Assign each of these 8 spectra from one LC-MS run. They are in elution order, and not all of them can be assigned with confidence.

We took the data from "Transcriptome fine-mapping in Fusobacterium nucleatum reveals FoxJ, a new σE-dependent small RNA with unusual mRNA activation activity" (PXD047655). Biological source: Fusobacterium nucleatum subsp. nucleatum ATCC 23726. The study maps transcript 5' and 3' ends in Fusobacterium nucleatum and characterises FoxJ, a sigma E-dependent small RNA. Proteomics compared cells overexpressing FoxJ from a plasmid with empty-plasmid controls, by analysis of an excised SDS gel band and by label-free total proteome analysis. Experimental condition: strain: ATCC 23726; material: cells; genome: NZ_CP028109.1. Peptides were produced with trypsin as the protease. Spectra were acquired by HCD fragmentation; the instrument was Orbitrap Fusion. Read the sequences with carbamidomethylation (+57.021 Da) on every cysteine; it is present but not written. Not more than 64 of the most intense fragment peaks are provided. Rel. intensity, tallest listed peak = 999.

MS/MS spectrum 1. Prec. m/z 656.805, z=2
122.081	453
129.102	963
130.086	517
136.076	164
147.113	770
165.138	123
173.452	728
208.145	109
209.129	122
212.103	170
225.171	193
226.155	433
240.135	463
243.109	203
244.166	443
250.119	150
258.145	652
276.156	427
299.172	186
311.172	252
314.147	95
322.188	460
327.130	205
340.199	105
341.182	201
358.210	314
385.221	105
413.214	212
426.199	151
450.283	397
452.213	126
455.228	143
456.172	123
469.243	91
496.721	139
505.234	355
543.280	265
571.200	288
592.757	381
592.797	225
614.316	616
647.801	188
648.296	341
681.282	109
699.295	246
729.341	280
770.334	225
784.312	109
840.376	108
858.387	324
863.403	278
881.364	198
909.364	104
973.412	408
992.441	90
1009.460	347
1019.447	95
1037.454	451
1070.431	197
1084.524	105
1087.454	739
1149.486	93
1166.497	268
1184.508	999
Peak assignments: y1 147.11, y2 276.16, y5 543.28, y6 614.32, y7 729.34, y8 858.39, y9 973.41, y10 1087.45, y11 1184.51, y11++ 592.76, b2 226.16, b3 340.20, b4 455.23, b6 699.30, b7 770.33, b10 1037.45, b11 1166.50, y1-H2O 129.10, y1-NH3 130.09, y2-H2O 258.15, y8-H2O 840.38, y10-NH3 1070.43, b2-H2O 208.15, b2-NH3 209.13, b3-H2O 322.19, b6-H2O 681.28, b10-H2O 1019.45, a10 1009.46, parent-H2O++ 647.80, parent-NH3++ 648.30, internal PN 212.10, internal PND 327.13, internal PNDE 456.17, internal PNDED 571.20
Sequence: KPNDEDAN(-17.03)GIEK (fair, 70%)

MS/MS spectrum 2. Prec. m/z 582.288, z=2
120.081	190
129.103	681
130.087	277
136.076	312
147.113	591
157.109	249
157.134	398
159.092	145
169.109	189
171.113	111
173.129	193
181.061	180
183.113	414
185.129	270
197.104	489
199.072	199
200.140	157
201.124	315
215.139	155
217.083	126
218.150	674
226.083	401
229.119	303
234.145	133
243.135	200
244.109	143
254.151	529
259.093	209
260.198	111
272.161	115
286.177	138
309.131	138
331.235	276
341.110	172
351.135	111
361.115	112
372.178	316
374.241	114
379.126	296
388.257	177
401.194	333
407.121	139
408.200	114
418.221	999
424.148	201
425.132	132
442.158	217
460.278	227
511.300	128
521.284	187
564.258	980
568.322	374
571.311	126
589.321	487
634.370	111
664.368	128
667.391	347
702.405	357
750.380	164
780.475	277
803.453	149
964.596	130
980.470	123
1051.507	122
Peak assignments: y1 147.11, y2 218.15, y3 331.24, y4 460.28, y5 589.32, y6 702.41, y7 803.45, y1-H2O 129.10, y1-NH3 130.09, y2-H2O 200.14, y2-NH3 201.12, y5-H2O 571.31, b2-H2O 226.08, b3-H2O 341.11, b4-H2O 442.16, internal LEE 372.18
Sequence: ENDTLEEIAK selected as M+2 (firm, 99%)

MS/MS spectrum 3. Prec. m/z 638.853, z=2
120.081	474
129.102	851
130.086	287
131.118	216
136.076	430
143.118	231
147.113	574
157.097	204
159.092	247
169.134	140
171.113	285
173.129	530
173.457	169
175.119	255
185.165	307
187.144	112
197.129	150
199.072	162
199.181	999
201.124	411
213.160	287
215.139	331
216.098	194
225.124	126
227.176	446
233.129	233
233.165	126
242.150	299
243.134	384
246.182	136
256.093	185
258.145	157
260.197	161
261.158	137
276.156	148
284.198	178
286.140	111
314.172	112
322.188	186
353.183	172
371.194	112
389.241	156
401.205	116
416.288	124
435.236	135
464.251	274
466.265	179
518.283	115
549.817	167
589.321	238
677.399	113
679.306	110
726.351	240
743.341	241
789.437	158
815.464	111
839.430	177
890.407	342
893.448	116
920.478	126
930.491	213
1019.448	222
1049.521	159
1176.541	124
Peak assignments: y1 147.11, y2 276.16, y3 389.24, y4 518.28, y5 589.32, y7 789.44, y8 920.48, y9 1049.52, b2 227.18, y1-H2O 129.10, y1-NH3 130.09, y2-H2O 258.15, a2 199.18, internal IAE 314.17, internal SIAE 401.21
Sequence: ILEMSIAEIEK selected as M+1 (good, 90%)

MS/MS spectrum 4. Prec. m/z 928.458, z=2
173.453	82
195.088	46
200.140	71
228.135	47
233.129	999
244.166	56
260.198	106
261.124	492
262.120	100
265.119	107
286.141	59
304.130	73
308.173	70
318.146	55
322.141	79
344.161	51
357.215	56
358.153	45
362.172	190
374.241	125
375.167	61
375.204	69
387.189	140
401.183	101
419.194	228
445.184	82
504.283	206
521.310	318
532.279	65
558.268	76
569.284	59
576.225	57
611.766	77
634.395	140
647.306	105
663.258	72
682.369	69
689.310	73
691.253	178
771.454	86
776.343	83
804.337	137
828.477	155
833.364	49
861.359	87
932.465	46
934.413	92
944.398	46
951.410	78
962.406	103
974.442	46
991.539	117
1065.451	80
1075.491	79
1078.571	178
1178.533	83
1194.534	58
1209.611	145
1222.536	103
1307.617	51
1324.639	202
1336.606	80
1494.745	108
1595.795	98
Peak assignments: y2 260.20, y3 374.24, y4 521.31, y5 634.40, y6 771.45, y7 828.48, y8 991.54, y9 1078.57, y10 1209.61, y11 1324.64, y13 1494.75, y14 1595.80, b2 261.12, b3 362.17, b4 419.19, b5 532.28, b6 647.31, b11++ 611.77, y3-NH3 357.22, y4-NH3 504.28, y11-NH3 1307.62, b3-H2O 344.16, b4-H2O 401.18, a2 233.13, internal GH 195.09, internal NI-CO 200.14, internal NI 228.14, internal FN 262.12, internal YT 265.12, internal GID 286.14, internal YTG-H2O 304.13, internal GHI 308.17, internal YTG 322.14, internal YGH 358.15, internal IFN 375.20, internal TGID 387.19, internal SYGH 445.18
Sequence: PYTGIDMSYGHIFNIK (firm, 99%)

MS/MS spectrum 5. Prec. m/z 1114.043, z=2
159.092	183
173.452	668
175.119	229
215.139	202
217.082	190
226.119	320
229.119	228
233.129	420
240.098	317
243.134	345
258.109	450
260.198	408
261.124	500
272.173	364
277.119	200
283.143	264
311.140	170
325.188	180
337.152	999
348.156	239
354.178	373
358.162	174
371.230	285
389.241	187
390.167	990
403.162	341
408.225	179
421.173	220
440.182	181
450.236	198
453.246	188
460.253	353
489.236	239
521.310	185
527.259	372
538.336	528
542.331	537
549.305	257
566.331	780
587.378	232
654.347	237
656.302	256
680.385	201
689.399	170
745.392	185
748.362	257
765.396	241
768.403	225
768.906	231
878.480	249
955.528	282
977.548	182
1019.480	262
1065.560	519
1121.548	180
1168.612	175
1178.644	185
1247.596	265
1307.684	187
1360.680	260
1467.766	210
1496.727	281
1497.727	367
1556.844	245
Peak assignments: y4 527.26, y5 656.30, y8 1019.48, y10 1247.60, y11 1360.68, b2 258.11, b3 421.17, b2-H2O 240.10, b3-H2O 403.16
Sequence: EQYFEAVILDYSIEHNEK (fair, 75%)

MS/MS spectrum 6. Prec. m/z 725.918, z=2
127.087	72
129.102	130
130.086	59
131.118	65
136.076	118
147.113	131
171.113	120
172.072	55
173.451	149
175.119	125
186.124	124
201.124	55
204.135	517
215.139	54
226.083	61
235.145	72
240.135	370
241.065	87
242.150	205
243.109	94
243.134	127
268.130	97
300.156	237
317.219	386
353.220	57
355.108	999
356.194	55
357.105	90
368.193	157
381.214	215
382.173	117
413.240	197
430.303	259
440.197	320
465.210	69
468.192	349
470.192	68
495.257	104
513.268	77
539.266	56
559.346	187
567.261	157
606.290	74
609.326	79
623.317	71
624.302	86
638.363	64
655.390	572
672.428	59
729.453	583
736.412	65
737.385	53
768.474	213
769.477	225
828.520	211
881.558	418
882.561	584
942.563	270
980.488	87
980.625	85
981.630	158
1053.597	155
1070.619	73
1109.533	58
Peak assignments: y1 147.11, y2 204.14, y3 317.22, y4 430.30, y5 559.35, y6 672.43, y7 729.45, y8 828.52, y9 942.56, y10 1070.62, b3 268.13, b4 381.21, b6 623.32, y1-H2O 129.10, y1-NH3 130.09, y2-H2O 186.12, y10-NH3 1053.60, b6-NH3 606.29, a3 240.14, a4 353.22, internal GLE 300.16, internal LQN 356.19, internal GLEL 413.24
Sequence: D(-18.01)GILQNVGLELLGK (good, 85%)

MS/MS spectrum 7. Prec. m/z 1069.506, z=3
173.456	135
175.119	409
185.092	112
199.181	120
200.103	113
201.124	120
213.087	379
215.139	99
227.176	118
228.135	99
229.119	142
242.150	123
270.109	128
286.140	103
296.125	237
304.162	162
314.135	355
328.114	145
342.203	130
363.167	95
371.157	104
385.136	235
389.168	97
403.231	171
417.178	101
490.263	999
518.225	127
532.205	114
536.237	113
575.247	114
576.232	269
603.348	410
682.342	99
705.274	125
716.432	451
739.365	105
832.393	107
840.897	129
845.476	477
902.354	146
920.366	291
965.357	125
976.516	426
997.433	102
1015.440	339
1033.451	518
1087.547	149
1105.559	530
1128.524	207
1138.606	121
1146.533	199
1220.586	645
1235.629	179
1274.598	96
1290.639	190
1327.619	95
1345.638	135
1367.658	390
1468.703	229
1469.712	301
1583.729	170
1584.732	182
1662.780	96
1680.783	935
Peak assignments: y1 175.12, y2 304.16, y3 403.23, y4 490.26, y5 603.35, y6 716.43, y7 845.48, y8 976.52, y9 1105.56, y10 1220.59, y11 1367.66, y12 1468.70, y13 1583.73, b4 389.17, b5 536.24, b9 920.37, b10 1033.45, b11 1146.53, b12 1274.60, b13 1345.64, y9-H2O 1087.55, b4-H2O 371.16, b5-H2O 518.23, b6-H2O 575.25, b9-H2O 902.35, b10-H2O 1015.44, b11-H2O 1128.52, b13-H2O 1327.62, internal PD-CO 185.09, internal LI-CO 199.18, internal QA 200.10, internal IS 201.12, internal PD 213.09, internal LI 227.18, internal DL 229.12, internal IQ 242.15, internal GPD 270.11, internal PDD 328.11, internal DLI 342.20, internal QAY 363.17, internal GPDD 385.14, internal FGPD 417.18, internal PDDLIQ 682.34, y12 iso1 1469.71, y13 iso1 1584.73
Sequence: TGTEFGPDDLIQAYP(+15.99)DTFDEMELISVER selected as M+2 (good, 90%)

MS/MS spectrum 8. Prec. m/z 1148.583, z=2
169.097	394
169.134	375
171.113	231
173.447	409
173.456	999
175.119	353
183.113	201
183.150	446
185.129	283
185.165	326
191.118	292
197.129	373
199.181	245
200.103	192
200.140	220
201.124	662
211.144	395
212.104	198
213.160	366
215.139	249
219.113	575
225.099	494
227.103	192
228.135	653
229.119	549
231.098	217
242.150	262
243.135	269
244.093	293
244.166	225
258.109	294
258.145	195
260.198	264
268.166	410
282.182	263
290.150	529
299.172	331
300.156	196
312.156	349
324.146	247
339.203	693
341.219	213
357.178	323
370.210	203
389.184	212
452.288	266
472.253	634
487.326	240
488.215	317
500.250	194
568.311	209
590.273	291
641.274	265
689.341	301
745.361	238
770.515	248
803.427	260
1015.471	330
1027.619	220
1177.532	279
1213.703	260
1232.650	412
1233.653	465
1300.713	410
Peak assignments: no assignments
Sequence: unassigned